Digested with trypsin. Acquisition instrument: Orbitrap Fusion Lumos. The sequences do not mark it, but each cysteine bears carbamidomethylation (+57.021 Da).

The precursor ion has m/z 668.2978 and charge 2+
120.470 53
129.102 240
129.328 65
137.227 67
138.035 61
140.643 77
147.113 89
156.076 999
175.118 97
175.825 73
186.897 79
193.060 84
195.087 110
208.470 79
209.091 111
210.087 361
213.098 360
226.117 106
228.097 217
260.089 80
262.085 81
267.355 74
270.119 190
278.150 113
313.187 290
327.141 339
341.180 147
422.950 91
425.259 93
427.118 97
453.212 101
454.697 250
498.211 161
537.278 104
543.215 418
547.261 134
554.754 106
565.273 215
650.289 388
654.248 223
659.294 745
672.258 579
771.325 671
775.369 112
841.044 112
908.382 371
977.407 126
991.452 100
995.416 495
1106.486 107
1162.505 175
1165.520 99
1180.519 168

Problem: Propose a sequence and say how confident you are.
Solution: (+42.01)-QGISHVESEGGGH (85%)

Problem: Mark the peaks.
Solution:
- 156.08: y1
- 659.29: precursor-H2O²⁺
- 771.33: y8
- 672.26: y7
- 995.42: y10
- 543.22: y6
- 908.38: y9
- 210.09: b2-H2O
- 213.10: y2
- 327.14: y4
- 313.19: a3
- 454.70: y9²⁺
- 654.25: y7-H2O
- 228.10: b2
- 565.27: b5
- 270.12: y3
- 1162.51: b12-H2O
- 1180.52: b12
- 498.21: y10²⁺
- 341.18: b3
- 547.26: b5-H2O
- 977.41: y10-H2O
- 775.37: b7-H2O
- 195.09: y2-H2O
- 554.75: y11²⁺
- 537.28: a5
- 991.45: b9-H2O
- 1165.52: y12

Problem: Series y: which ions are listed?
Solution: y1, y2, y3, y4, y6, y7, y8, y9, y10, y11 and y12.

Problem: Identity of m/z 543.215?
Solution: m/z 543.215 is due to y6, that is, the last 6 residues (SEGGGH), charge 1+.